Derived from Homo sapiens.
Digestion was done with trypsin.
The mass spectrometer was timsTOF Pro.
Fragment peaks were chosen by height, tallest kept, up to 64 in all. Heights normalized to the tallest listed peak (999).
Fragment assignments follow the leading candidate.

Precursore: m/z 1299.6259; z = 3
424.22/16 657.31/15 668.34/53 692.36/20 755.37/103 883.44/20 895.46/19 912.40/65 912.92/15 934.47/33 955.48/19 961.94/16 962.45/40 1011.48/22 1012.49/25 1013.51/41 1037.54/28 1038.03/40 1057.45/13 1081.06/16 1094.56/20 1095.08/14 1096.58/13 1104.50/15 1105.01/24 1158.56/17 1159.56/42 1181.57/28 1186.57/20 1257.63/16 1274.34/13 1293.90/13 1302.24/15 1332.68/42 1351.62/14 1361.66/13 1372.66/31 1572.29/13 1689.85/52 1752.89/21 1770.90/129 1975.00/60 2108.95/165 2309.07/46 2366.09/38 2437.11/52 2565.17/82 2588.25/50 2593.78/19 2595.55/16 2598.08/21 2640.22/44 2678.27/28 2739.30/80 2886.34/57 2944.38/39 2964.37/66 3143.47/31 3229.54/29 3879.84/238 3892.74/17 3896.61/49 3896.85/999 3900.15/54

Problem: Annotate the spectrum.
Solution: y4 424.22, y6 668.34, y7 755.37, y8 883.44, y10 1011.48, y11 1158.56, y12 1257.63, y13 1372.66, y16++ 912.40, y17++ 961.94, y18 2108.95, y19++ 1104.50, y20 2309.07, y21 2366.09, y22 2437.11, y23 2565.17, y24 2678.27, y27 2964.37, b6 657.31, b12 1332.68, b16 1689.85, b18 1975.00, b19++ 1037.54, b20++ 1094.56, b21++ 1181.57, b23 2640.22, b24 2739.30, b25 2886.34, b29 3229.54, b17-H2O 1770.90, b24-NH3++ 1361.66, prec 3896.85, y10 13C 1012.49, b19++ 13C 1038.03

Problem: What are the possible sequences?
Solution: DLDKANYLSQALQAGTVWVNC[Propionamide]YDVFGAQSPFGGYK
Assignment confidence: high

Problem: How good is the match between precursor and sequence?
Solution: Error +1.1 ppm vs. calculated m/z 1299.6245.

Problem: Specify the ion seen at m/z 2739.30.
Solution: m/z: 2739.30 | Ion: b24 | Description: the first 24 residues (DLDKANYLSQALQAGTVWVNCYDV), charge 1+

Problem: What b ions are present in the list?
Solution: b6, b12, b16, b18, b19, b20, b21, b23, b24, b25 and b29.